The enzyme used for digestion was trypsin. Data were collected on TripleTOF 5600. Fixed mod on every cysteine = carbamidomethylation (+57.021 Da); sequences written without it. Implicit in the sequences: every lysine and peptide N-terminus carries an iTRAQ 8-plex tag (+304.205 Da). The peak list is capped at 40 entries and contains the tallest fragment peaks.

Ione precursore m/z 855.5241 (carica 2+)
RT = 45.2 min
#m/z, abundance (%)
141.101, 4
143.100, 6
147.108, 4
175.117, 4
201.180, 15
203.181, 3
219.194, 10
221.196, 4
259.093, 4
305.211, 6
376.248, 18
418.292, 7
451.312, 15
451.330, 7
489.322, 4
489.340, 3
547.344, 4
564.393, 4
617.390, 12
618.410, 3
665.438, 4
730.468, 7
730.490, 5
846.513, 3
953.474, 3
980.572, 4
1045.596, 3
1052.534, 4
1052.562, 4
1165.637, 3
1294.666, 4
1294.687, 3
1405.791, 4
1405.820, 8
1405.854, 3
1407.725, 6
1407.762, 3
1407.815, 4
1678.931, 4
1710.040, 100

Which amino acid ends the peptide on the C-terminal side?
Lysine, written K.

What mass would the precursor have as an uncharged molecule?
Applying (m/z − 1.00728) × 2 yields 1709.034 Da.

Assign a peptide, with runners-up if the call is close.
- ALQLWETLK (prob. 0.99)

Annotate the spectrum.
whole tag = 305.211 | b1 = 376.248 | y1 = 451.312 | b2 = 489.340 | y2 = 564.393 | b3 = 617.390 | y3 = 665.438 | b4 = 730.468 | precursor-H2O²⁺ = 846.513 | y5 = 980.572 | b6 = 1045.596 | precursor = 1710.040

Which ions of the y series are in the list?
y1, y2, y3 and y5.